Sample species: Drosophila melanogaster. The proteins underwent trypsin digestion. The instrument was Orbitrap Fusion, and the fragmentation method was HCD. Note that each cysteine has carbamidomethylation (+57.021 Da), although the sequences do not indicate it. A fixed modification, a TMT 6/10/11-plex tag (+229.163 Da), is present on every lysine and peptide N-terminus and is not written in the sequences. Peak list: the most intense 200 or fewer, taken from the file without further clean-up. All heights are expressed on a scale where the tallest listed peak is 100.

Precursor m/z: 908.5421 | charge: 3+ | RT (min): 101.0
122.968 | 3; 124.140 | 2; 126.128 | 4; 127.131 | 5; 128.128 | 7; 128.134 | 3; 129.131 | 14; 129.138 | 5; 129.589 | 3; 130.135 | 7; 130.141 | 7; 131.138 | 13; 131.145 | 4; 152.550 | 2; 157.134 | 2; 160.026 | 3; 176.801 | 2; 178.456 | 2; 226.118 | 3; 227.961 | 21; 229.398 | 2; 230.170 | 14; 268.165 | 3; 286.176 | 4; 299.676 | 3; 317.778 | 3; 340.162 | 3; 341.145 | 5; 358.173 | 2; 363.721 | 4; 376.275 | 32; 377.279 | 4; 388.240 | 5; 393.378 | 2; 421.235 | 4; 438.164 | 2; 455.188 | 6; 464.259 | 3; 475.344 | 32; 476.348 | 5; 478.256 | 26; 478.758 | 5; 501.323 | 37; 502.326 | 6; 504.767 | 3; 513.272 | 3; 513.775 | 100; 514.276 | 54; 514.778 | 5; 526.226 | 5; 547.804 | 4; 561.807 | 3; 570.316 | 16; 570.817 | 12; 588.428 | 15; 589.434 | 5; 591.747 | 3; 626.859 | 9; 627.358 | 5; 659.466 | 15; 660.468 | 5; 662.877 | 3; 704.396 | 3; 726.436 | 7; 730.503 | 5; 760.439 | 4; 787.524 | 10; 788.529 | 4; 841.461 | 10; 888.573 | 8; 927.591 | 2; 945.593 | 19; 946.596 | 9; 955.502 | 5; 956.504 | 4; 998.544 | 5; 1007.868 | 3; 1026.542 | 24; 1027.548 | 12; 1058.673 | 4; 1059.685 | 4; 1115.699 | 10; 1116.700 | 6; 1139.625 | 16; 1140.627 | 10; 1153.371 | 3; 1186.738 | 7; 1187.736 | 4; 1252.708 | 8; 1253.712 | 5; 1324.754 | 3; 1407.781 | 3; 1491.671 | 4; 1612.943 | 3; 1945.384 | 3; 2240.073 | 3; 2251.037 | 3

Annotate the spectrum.
mz,ion
376.275,y1
475.344,y2
588.428,y3
659.466,y4
730.503,y5
787.524,y6
888.573,y7
945.593,y8
1058.673,y9
1115.699,y10
1186.738,y11
388.240,b2
501.323,b3
726.436,b5
841.461,b6
955.502,b7
1026.542,b8
1139.625,b9
1252.708,b10
927.591,y8-H2O
1407.781,b12-NH3
998.544,a8
226.118,int PQ
268.165,int LAT-H2O
286.176,int LAT
341.145,int PQD
455.188,int PQDN
526.226,int PQDNA
230.170,intact tag
126.128,tag reporter
127.131,tag reporter
128.128,tag reporter
128.134,tag reporter
129.131,tag reporter
129.138,tag reporter
130.135,tag reporter
130.141,tag reporter
131.138,tag reporter
131.145,tag reporter
377.279,y1+i
476.348,y2+i
502.326,b3+i
589.434,y3+i
660.468,y4+i
788.529,y6+i
946.596,y8+i
956.504,b7+i
1027.548,b8+i
1059.685,y9+i
1116.700,y10+i
1140.627,b9+i
1187.736,y11+i
1253.712,b10+i

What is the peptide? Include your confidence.
SALPQDNALLATLAGLGTGAAIVK
Estimated confidence: very high, 99%
Other candidates: -

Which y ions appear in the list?
y1, y2, y3, y4, y5, y6, y7, y8, y9, y10 and y11.

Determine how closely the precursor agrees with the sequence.
m/z calculated: 908.5406. Resulting error: +1.7 ppm.

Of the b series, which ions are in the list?
b2, b3, b5, b6, b7, b8, b9 and b10.

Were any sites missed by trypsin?
Missed cleavages: none.